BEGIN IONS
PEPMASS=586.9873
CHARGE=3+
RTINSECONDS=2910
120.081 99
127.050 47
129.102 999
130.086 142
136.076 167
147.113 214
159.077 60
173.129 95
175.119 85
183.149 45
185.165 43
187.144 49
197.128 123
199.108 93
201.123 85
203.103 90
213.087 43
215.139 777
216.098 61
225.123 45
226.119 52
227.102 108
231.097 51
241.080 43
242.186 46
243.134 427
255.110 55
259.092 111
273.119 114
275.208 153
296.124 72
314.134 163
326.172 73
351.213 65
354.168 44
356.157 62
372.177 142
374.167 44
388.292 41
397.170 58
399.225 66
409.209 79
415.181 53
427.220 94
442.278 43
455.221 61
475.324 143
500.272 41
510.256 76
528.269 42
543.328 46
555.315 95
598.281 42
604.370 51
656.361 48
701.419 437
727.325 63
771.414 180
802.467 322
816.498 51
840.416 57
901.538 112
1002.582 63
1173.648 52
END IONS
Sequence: LEELTGNTVTPESLKK, almost certain
Precursor error: -0.6 ppm
Backbone bonds with an ion: 12 of 15
From protein: (R)-2-hydroxyglutaryl-CoA dehydratase, beta subunit, putative (TDE_0389, Q73QQ4)
Protein positions: 176-191
Peaks accounted for:
mz,ion
129.102,y1-H2O+
130.086,y1-NH3+
147.113,y1+
159.077,internal TG
173.129,internal TV-CO
199.108,internal TP
201.123,internal TV
215.139,a2+
216.098,internal NT
225.123,b2-H2O+
227.102,internal PE
231.097,internal EE-CO
241.080,internal EE-H2O
242.186,internal LK
243.134,b2+
255.110,internal TGN-H2O
259.092,internal EE
273.119,internal TGN
275.208,y2+
296.124,internal PES-H2O
314.134,internal PES
351.213,y6++
354.168,b3-H2O+
372.177,b3+
374.167,internal TGNT
388.292,y3+
399.225,internal TVTP
415.181,internal TPES
427.220,internal VTPE
475.324,y4+
555.315,internal PESLK
604.370,y5+
701.419,y6+
802.467,y7+
840.416,b8-H2O+
901.538,y8+
1002.582,y9+
1173.648,y11+

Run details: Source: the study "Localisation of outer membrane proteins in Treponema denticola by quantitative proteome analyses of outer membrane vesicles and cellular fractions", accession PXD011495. This one is from Treponema denticola ATCC 35405. Sample conditions: strain: ATCC 35405. The proteins underwent trypsin digestion. Instrument of acquisition: Q Exactive.